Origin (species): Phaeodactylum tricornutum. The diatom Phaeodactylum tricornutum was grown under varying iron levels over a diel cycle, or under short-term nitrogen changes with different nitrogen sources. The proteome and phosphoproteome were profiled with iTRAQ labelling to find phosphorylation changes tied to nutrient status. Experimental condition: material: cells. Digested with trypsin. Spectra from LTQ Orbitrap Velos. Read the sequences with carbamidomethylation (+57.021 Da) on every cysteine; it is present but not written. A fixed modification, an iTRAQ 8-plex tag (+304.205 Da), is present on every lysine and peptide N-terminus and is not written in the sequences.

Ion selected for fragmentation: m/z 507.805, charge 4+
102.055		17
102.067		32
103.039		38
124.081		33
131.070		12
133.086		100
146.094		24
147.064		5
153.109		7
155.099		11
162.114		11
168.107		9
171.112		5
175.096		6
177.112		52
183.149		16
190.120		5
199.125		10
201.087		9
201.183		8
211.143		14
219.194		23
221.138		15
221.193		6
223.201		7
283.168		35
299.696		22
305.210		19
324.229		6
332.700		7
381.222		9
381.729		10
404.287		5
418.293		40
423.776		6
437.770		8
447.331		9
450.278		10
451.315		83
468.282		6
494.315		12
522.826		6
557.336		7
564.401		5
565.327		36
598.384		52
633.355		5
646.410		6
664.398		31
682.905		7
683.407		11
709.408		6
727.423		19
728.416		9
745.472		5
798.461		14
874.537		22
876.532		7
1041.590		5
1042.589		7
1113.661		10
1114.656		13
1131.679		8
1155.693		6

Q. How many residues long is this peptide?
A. A total of 13 residues.

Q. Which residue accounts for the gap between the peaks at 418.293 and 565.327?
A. Peak-to-peak difference 147.034; matches methionine (M) with oxidation, residue mass 147.035.

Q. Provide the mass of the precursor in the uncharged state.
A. The calculation (m/z − 1.00728) × 4 returns 2027.191 Da.

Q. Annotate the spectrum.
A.
imm(E) 102.055
y2++ 299.696
cleaved tag 305.210
int(PLI) 324.229
b1+ 418.293
y1+ 451.315
int(PLIGS) 468.282
b2+ 565.327
y2+ 598.384
b3+ 664.398
y10++ 682.905
y10++ isotope 683.407
y3-H2O+ 709.408
y3+ 727.423
y4+ 798.461
b5+ 874.537
y7+ 1041.590
b8-H2O+ 1113.661
b8-H2O+ isotope 1114.656
b8+ 1131.679

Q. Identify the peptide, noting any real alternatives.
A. IM(+15.99)VPLIGSVAEFK (confidence 0.99)